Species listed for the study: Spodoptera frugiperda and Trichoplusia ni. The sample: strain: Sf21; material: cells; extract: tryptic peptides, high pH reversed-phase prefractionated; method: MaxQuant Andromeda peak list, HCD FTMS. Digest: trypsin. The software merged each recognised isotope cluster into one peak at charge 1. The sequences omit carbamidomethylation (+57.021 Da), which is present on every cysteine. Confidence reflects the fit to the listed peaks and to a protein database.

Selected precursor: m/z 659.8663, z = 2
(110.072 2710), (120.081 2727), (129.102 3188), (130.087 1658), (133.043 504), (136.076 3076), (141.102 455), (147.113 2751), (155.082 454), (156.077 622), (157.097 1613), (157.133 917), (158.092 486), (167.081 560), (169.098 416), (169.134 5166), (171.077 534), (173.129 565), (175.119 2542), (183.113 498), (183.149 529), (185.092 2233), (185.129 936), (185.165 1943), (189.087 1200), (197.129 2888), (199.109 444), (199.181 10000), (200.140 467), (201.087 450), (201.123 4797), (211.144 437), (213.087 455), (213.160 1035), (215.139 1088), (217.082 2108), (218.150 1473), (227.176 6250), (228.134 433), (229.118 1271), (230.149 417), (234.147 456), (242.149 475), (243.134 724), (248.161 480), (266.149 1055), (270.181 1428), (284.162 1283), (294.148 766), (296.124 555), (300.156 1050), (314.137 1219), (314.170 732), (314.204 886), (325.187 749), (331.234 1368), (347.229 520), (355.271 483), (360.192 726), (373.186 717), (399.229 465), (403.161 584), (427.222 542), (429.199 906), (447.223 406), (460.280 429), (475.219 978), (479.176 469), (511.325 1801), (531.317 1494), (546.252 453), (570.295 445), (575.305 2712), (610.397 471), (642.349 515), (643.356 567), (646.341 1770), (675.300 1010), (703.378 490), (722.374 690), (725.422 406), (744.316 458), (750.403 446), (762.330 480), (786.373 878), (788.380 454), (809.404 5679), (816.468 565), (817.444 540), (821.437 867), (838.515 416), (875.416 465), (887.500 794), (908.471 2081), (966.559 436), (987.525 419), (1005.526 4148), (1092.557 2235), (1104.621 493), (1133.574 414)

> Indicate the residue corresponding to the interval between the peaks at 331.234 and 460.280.
The observed gap, 129.046, agrees with the residue mass of glutamate (E), 129.043.

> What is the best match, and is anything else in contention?
LLSPVYDAELAK
Reliability: high, 99%

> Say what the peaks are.
199.181 = a2; 227.176 = b2; 809.404 = y7; 201.123 = y2-NH3; 1005.526 = y9; 129.102 = y1-H2O; 136.076 = immonium Y; 147.113 = y1; 1092.557 = y10; 908.471 = y8; 646.341 = y6; 130.087 = y1-NH3; 531.317 = y5; 218.150 = y2; 331.234 = y3; 284.162 = int. SPV; 266.149 = int. SPV-H2O; 675.300 = int. PVYDAE; 475.219 = int. PVYD; 429.199 = int. DAEL; 314.204 = b3; 314.170 = int. AEL; 360.192 = int. PVY; 479.176 = int. YDAE; 200.140 = y2-H2O; 460.280 = y4; 447.223 = int. SPVY

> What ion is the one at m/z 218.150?
Ion: y2. m/z: 218.150. Corresponds to the last 2 residues (AK), charge 1+.

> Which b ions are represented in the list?
b2 and b3.

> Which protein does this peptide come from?
Uncharacterized protein LOC118280749 (LOC118280749, A0A9R0DJJ7, Spodoptera frugiperda), residues 207 to 218; it is shared, with other genes numbering 3.

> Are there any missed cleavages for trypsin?
Missed sites: 0.